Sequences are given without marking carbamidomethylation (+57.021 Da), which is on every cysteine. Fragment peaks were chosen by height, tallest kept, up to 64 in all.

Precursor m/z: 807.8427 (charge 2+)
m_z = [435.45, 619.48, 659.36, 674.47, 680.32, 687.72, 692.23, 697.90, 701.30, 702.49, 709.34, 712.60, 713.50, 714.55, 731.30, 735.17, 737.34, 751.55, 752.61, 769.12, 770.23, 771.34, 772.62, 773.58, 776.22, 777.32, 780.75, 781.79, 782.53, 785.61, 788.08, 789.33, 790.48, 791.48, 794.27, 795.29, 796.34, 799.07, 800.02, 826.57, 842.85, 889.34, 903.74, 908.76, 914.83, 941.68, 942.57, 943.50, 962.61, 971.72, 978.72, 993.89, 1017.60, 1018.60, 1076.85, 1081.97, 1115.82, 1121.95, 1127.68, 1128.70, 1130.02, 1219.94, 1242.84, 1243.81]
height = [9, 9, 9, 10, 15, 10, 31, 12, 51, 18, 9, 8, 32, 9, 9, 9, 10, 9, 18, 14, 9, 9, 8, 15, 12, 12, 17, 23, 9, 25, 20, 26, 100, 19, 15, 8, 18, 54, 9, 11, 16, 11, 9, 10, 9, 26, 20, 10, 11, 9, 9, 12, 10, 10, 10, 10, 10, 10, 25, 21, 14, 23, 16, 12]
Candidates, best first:
* DVGTDWDLDYEMR (prob. 0.99)
PTMs: none | Formula: C69H99N17O26S | Precursor mass error: +2.5 ppm | Share of listed intensity explained: 28% | Cleavages seen: 7 of 12 | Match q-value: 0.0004 | Order not fixed by the main ion series: D1-T4, E11-R13
Peak assignments: 435.45 (y_3), 674.47 (b_6), 692.23 (y_11-H2O^2), 713.50 (y_5), 714.55 (y_5 13C), 789.33 (b_7), 799.07 (parent-H2O^2), 826.57 (y_6), 941.68 (y_7), 1017.60 (b_9), 1127.68 (y_8), 1128.70 (y_8 13C), 1242.84 (y_9), 1243.81 (y_9 13C)

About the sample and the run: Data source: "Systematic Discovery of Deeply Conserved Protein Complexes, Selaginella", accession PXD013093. Taxon: Selaginella moellendorffii. The enzyme used for digestion was trypsin. Acquired on Orbitrap Fusion Lumos. Expect fragment mass errors of up to 0.5 m/z.